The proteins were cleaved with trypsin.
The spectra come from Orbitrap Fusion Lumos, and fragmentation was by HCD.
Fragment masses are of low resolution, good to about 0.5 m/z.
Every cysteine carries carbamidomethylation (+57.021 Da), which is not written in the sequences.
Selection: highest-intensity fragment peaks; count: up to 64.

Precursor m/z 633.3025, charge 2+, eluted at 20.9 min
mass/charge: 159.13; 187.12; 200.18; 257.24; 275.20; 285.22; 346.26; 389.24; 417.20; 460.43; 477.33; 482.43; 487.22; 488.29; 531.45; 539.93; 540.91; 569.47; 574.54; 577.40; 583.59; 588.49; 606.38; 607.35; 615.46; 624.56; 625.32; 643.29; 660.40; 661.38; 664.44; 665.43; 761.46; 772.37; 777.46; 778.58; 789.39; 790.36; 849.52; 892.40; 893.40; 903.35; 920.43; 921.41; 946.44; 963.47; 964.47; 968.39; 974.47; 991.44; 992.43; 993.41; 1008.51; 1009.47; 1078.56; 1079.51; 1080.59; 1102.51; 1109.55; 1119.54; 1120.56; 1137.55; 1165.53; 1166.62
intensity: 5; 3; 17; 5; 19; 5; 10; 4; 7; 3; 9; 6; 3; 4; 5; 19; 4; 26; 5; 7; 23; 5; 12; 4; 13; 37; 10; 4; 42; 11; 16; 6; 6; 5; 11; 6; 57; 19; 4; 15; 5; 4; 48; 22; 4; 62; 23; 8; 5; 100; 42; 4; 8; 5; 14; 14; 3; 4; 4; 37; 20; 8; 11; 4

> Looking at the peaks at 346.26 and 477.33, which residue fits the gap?
It works out to 131.07, which fits methionine (M) (residue mass 131.04).

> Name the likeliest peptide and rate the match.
{"RMEAGDEMAKK": "confident"}

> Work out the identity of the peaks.
257.24: y2-H2O
275.20: y2
346.26: y3
389.24: a3
417.20: b3
477.33: y4
488.29: b4
588.49: y5-H2O
606.38: y5
607.35: y5 M+1
624.56: precursor-H2O++
643.29: b6-NH3
660.40: b6
661.38: b6 M+1
772.37: b7-NH3
789.39: b7
790.36: b7 M+1
849.52: y8
892.40: a8
903.35: b8-NH3
920.43: b8
921.41: b8 M+1
963.47: a9
974.47: b9-NH3
991.44: b9
992.43: b9 M+1
1102.51: b10-NH3
1109.55: y10
1119.54: b10
1120.56: b10 M+1

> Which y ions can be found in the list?
y2, y3, y4, y5, y8 and y10.